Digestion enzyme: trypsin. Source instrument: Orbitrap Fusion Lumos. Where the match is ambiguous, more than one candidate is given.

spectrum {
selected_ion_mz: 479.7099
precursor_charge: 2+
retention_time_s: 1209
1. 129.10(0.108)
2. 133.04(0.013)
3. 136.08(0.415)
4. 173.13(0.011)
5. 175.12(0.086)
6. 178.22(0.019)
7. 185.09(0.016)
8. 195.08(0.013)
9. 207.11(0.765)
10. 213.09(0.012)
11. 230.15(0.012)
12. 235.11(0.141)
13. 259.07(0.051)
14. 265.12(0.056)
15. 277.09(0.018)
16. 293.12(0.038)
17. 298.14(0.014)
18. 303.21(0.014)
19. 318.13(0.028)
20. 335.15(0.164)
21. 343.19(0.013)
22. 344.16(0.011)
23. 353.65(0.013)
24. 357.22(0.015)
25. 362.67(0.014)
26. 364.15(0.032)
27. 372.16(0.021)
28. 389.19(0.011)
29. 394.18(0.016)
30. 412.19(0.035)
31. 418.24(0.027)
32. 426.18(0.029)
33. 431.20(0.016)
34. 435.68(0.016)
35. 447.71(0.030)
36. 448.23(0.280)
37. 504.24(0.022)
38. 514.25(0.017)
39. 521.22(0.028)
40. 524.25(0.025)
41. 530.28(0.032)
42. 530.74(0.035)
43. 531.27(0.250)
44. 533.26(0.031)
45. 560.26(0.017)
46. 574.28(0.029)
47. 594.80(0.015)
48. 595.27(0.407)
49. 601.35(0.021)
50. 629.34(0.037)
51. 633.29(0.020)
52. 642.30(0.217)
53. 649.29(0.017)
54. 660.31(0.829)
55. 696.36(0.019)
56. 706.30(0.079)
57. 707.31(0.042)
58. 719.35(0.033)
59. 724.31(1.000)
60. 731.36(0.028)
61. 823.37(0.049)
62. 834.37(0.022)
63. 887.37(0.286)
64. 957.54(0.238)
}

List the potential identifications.
1. AYEM(ox)LC(cam)R, 0.99

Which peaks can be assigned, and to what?
175.12 = y1 | 335.15 = y2 | 448.23 = y3 | 595.27 = y4 | 298.14 = y4^2+ | 724.31 = y5 | 887.37 = y6 | 235.11 = b2 | 364.15 = b3 | 318.13 = y2-NH3 | 431.20 = y3-NH3 | 531.27 = y4-CH4SO | 660.31 = y5-CH4SO | 706.30 = y5-H2O | 353.65 = y5-H2O^2+ | 435.68 = y6-NH3^2+ | 207.11 = a2 | 447.71 = precursor-CH4SO^2+ | 259.07 = int. EM(ox)-H2O | 277.09 = int. EM(ox) | 133.04 = Imm-C(cam) | 136.08 = Imm-Y

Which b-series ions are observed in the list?
b2 and b3.

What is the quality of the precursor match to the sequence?
theoretical_mz=479.7097; error=+0.4 ppm.